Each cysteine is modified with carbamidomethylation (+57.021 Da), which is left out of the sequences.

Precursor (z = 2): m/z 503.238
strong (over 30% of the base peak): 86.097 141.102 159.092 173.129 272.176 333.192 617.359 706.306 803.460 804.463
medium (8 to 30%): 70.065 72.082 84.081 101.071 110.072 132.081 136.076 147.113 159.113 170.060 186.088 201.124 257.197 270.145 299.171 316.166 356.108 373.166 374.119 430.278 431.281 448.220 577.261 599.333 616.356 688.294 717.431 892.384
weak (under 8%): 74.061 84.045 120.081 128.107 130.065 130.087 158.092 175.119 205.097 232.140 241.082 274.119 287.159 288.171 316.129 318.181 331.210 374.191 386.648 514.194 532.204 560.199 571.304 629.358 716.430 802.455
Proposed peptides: {"LWEEDWK": 0.99}
Calculated monoisotopic mass: 1004.4603 Da
Bond coverage: 6 of 6
Measured neutral mass: 1004.461 Da
Labelled peaks:
84.045  imm E-H2O
84.081  imm K-NH3
86.097  imm L/I
130.087  y1-NH3
147.113  y1
159.092  imm W
272.176  a2
316.166  y2-NH3
333.192  y2
356.108  internal EED-H2O
374.119  internal EED
448.220  y3
560.199  internal WEED
577.261  y4
688.294  y5-H2O
706.306  y5
892.384  y6
Probably mixed in: TVSVWVVGR/2 at m/z 501.79, with y1 175.119, b2 201.124, y2 232.140, y3 331.210, y4 430.278, y5 616.356, y7 802.455

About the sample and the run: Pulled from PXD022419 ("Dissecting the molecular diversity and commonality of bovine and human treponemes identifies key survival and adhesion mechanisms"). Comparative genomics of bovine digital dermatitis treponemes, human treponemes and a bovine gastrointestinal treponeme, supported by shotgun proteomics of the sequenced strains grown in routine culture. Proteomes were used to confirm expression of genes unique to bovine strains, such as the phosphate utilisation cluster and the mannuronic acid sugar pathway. Sample conditions: organism: Treponema phagedenis; material: cell pellet. enzyme=trypsin. Instrument | Q Exactive.